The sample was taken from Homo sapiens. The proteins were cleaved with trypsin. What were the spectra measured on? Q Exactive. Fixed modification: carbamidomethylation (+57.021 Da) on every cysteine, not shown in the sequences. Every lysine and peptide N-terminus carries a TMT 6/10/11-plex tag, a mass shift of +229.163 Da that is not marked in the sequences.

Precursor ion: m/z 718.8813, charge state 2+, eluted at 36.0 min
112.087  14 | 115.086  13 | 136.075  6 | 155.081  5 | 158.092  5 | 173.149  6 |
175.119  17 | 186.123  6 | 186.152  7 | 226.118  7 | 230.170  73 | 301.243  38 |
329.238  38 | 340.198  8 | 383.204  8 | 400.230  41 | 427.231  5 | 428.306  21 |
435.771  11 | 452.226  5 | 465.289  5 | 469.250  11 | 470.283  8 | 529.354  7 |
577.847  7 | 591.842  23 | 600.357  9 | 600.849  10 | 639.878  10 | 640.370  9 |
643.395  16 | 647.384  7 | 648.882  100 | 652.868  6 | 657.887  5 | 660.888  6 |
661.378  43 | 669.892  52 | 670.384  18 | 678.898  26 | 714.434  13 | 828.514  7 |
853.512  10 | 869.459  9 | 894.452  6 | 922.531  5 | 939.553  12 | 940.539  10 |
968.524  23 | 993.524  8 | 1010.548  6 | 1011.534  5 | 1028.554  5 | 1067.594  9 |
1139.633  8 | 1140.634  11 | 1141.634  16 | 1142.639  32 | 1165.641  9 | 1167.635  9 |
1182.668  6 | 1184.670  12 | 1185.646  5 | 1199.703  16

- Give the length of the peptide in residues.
  The peptide has 11 residues.

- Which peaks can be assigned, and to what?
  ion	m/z
y1 +R	175.119
y4 +PGA	400.230
b1 +V	329.238
b2 +V	428.306
b3 +T	529.354
b4 +N	643.395
b5 +A	714.434
b6^2 +R	435.771
y1-NH3	158.092
y4-NH3	383.204
y5-H3PO4	469.250
y10-H3PO4	1010.548
b6-NH3	853.512
b7-H3PO4	939.553
b7-H3PO4^2	470.283
a1	301.243
parent-H3PO4^2	669.892
int PGA	226.118
immonium R-NH3	112.087
tag ion	230.170

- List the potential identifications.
  VVTNARS(ph)PGAR
Conf.: secure
Competing matches: none